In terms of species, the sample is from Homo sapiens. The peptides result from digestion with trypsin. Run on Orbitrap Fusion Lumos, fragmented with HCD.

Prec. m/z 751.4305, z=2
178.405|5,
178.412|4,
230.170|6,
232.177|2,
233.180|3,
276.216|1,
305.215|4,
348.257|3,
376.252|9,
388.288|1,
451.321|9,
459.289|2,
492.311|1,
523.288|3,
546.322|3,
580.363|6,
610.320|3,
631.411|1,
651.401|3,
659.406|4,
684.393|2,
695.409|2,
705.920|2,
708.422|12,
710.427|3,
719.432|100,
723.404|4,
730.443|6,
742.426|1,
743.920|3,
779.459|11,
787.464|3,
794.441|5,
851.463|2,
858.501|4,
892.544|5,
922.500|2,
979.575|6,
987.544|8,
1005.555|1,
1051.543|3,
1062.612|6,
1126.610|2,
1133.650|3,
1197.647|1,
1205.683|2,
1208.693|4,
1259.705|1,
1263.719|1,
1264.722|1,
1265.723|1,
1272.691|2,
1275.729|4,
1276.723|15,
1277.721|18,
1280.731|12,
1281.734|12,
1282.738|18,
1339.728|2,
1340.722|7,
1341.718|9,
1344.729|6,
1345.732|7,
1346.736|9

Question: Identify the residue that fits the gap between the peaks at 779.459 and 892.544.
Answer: The interval measures 113.085 and matches leucine or isoleucine (L/I), residue mass 113.084.

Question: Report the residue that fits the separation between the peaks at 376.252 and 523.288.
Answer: The interval measures 147.036 and matches methionine (M) with oxidation, residue mass 147.035.

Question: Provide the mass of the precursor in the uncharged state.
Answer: Taking the proton mass 1.00728 off the m/z and then multiplying by 2 gives 1500.846 Da.

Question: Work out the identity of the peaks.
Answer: y1 +K(tmtpro) 451.321 | y2 +E 580.363 | y3 +A 651.401 | y4 +G 708.422 | y5 +A 779.459 | y6 +L 892.544 | y7 +S 979.575 | y8 +M(ox) 1126.610 | b1 +(tmtpro)-A 376.252 | b2 +M(ox) 523.288 | b3 +S 610.320 | b4 +L 723.404 | b5 +A 794.441 | b6 +G 851.463 | b7 +A 922.500 | b8 +E 1051.543 | y8-CH4SO 1062.612 | b2-CH4SO 459.289 | b3-CH4SO 546.322 | b4-CH4SO 659.406 | b5-CH4SO 730.443 | b6-CH4SO 787.464 | b7-CH4SO 858.501 | b8-CH4SO 987.544 | a1 348.257 | a4 695.409 | parent-CH4SO^2+ 719.432 | parent-H2O^2+ 742.426 | intact tag 305.215

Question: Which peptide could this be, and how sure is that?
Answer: (tmtpro)-AM(ox)SLAGAEK(tmtpro) - 99%

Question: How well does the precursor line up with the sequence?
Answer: Since the calculated m/z is 751.4306, the error works out to -0.2 ppm.

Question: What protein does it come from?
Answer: Amino acid transporter heavy chain SLC3A2 (SLC3A2, P08195), residues 132 to 140.

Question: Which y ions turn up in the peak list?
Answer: y1, y2, y3, y4, y5, y6, y7 and y8.

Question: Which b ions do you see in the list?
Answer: b1, b2, b3, b4, b5, b6, b7 and b8.